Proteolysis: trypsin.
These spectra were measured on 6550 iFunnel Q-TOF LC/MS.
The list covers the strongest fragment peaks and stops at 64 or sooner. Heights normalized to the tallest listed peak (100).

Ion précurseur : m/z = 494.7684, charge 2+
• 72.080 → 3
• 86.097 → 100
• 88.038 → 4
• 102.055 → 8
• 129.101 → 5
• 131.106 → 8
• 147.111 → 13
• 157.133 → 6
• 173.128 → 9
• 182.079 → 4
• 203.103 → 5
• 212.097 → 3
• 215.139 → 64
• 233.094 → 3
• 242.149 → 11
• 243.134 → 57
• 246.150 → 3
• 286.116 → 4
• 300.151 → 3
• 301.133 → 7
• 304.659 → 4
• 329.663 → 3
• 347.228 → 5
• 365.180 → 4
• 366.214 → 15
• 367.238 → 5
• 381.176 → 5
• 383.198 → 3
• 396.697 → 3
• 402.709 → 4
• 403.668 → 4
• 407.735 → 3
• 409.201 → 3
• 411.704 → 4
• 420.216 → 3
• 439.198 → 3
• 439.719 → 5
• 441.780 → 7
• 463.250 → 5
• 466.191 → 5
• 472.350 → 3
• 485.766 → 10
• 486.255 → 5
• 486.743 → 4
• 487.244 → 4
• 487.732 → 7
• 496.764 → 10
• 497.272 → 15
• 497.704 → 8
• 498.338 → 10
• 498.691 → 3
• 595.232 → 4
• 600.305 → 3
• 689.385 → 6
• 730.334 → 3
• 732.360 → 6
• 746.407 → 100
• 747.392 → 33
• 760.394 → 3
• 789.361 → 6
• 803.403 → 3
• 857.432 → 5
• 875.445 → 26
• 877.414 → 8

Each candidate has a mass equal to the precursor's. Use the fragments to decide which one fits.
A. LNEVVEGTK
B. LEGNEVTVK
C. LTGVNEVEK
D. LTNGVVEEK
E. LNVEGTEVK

It is B, LEGNEVTVK. Count the b and y ions that match: 2 for A, 7 for B, 3 for C, 3 for D and 2 for E.

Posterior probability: 99%
Marked peaks: 72.080 imm V, 86.097 imm L/I, 102.055 imm E, 129.101 y1-H2O, 147.111 y1, 215.139 a2, 243.134 b2, 300.151 b3, 347.228 y3, 485.766 p-H2O++, 486.255 p-NH3++, 689.385 y6, 746.407 y7, 857.432 y8-H2O, 875.445 y8